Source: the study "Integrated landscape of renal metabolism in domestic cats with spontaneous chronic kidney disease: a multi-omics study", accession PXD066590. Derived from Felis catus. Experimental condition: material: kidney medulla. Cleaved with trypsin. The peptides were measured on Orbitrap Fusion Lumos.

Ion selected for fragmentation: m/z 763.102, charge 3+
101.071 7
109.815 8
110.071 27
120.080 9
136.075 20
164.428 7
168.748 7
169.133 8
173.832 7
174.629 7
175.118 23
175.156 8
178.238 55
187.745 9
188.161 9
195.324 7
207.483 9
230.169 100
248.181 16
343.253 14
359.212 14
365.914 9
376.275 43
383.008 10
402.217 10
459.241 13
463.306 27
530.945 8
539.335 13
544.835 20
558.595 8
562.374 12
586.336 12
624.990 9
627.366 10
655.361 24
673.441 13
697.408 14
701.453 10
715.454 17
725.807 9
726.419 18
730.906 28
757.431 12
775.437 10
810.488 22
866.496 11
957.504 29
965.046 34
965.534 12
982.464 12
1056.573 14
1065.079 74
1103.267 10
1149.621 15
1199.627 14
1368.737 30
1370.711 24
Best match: [TMT6plex]-EVQLEELEAGRELVSK[TMT6plex]
Est. probability: 90%
Modified residues: a TMT 6/10/11-plex tag on the N-terminus and a TMT 6/10/11-plex tag on K16; Elemental formula: C94[13C]8H173N23[15N]2O33; Calculated mass: 2286.2837 Da; Explained intensity: 31%; Bond coverage: 7 of 15; From protein: Galactokinase 1 (GALK1, A0ABI8ADP9); Residues: 410-425; Organism: Felis catus; Precursor neutral mass: 2286.284 Da; Order not fixed by the main ion series: V2-Q3, L4-E6, L7-E8, A9-L13
Assigned peaks: 230.169 tag ion, 376.275 y(1), 965.046 y(15)^2, 957.504 b(6), 463.306 y(2), 544.835 y(8)^2, 1199.627 b(8), 359.212 b(1), 586.336 b(3), 562.374 y(3), 757.431 precursor-17^3, 101.071 imm(Q)